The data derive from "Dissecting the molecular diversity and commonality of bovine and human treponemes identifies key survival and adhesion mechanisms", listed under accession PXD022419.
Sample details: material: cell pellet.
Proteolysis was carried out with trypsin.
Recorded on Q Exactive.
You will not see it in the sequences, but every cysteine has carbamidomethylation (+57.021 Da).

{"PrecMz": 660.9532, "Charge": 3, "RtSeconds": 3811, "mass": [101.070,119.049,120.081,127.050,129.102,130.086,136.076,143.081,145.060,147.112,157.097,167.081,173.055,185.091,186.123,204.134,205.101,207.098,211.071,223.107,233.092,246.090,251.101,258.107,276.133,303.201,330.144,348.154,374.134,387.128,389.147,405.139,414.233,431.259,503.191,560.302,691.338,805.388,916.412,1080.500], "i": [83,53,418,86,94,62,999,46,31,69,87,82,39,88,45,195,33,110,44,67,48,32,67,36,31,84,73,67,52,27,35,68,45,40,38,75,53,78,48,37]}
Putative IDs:
1. GDYSMPSYFQNMEQVGK (0.99)
Monoisotopic mass: 1979.8393 Da
Intensity explained: 88%
Bond coverage: 9 of 16
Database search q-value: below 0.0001
Measured neutral mass: 1979.838 Da
Stretches of unproven order: G1-D2, Y3-Y8, F9-Q10
Fragment assignments:
147.112,y1
204.134,y2
303.201,y3
431.259,y4
560.302,y5
691.338,y6
805.388,y7
1080.500,y9
173.055,b2
129.102,y1-H2O
130.086,y1-NH3
186.123,y2-H2O
414.233,y4-NH3
916.412,y8-NH3
405.139,b4-H2O
145.060,a2
157.097,int VG
167.081,int PS-H2O
185.091,int PS
223.107,int YS-CO
233.092,int YS-H2O
246.090,int NM
251.101,int YS
258.107,int EQ
276.133,int FQ
330.144,int PSY-H2O
348.154,int PSY
389.147,int MEQ
503.191,int QNME
101.070,imm(Q)
120.081,imm(F)
136.076,imm(Y)